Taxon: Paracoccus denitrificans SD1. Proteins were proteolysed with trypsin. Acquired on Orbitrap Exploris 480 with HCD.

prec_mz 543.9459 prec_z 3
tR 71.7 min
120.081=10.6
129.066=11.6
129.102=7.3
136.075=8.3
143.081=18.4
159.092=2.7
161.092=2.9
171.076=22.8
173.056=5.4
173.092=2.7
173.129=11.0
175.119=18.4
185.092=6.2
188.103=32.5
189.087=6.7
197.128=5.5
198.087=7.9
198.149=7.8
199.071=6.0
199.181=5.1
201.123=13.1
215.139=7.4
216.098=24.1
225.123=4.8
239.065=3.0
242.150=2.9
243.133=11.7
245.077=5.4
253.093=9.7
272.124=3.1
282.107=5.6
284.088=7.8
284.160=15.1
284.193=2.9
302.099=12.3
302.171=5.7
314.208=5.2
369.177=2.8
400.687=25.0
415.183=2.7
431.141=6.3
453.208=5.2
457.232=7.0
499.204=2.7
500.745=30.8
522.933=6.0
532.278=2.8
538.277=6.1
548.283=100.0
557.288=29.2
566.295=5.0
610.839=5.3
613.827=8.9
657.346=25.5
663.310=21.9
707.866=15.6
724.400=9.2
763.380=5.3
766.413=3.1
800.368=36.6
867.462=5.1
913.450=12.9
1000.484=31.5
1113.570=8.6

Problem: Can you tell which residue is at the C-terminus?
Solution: R, arginine.

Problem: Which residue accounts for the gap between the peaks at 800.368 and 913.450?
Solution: Observed difference: 113.082. Matching residue: leucine or isoleucine (L/I). Residue mass: 113.084.

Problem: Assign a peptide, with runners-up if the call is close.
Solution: NTTSLLSLHDPFER
Confidence in the match: very strong
Lower-ranked matches: n/a

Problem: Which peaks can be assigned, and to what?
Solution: 175.119 (y1), 548.283 (y4), 663.310 (y5), 800.368 (y6), 400.687 (y6(2+)), 913.450 (y7), 457.232 (y7(2+)), 1000.484 (y8), 500.745 (y8(2+)), 1113.570 (y9), 557.288 (y9(2+)), 613.827 (y10(2+)), 657.346 (y11(2+)), 707.866 (y12(2+)), 216.098 (b2), 198.087 (b2-H2O), 199.071 (b2-NH3), 188.103 (a2), 161.092 (internal-TS-CO), 171.076 (internal-TS-H2O), 173.129 (internal-SL-CO), 189.087 (internal-TS), 201.123 (internal-SL), 253.093 (internal-HD), 284.160 (internal-TSL-H2O), 302.171 (internal-TSL), 314.208 (internal-SLL), 453.208 (internal-SLHD), 120.081 (immonium F)

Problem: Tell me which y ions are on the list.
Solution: y1, y4, y5, y6, y7, y8, y9, y10, y11 and y12.

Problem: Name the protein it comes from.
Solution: Uncharacterized protein (Pden_2078, A1B3S6), residues 377 to 390.

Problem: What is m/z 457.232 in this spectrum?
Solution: m/z 457.232 = y7(2+); the last 7 residues (LHDPFER), charge 2+.